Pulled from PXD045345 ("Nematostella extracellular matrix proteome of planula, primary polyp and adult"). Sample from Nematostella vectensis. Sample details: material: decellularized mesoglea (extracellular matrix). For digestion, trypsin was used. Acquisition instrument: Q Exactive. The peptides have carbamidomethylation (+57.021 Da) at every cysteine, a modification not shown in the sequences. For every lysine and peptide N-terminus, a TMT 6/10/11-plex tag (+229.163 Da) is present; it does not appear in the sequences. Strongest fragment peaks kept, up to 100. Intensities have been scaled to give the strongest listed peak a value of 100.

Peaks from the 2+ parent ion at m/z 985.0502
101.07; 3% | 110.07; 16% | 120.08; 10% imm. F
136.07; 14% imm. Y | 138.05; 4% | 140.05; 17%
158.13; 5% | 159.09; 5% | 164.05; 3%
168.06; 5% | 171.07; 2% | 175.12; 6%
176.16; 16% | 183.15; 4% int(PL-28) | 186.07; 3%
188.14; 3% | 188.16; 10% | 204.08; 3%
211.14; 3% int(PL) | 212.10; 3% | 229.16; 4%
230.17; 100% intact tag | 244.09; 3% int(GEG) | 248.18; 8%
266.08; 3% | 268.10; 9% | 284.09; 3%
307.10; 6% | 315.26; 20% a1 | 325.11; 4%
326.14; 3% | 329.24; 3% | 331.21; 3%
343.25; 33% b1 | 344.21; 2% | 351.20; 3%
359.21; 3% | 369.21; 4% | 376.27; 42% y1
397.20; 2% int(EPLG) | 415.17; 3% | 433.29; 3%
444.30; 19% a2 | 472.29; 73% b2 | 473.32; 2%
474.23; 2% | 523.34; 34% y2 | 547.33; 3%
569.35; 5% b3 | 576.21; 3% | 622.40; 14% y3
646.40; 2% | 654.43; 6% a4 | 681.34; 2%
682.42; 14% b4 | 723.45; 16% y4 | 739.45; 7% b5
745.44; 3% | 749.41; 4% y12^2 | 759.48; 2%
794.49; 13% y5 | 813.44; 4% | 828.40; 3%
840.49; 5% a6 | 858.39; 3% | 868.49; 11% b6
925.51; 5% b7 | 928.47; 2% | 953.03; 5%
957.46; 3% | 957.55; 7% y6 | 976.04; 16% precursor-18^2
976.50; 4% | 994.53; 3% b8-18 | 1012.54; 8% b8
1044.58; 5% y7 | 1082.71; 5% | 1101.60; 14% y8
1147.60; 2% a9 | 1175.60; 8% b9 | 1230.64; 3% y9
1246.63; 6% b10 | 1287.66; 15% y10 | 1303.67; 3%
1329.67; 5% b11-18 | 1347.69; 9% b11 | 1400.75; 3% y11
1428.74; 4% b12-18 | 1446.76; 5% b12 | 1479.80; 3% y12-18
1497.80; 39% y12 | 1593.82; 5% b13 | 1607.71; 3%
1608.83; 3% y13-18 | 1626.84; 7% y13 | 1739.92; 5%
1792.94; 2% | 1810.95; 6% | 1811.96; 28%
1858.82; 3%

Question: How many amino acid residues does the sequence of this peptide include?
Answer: Length: 14 residues.

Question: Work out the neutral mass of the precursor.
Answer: Neutral mass: 1968.086 Da; formula: (m/z − 1.00728) × 2.

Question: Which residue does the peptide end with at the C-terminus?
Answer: The residue is lysine (K).

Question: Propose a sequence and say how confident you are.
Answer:
  LEPLGEGSYATVFK - near certain

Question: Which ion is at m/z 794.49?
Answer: The signal at m/z 794.49 corresponds to y5, namely the last 5 residues (ATVFK), charge 1+.

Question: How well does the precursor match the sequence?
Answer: Since the calculated m/z is 985.0560, the error works out to -5.9 ppm.

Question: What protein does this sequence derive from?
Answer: cyclin-dependent kinase (NEMVEDRAFT_v1g241402, A7RXQ4), residues 127 to 140.

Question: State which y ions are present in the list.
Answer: y1, y2, y3, y4, y5, y6, y7, y8, y9, y10, y11, y12 and y13.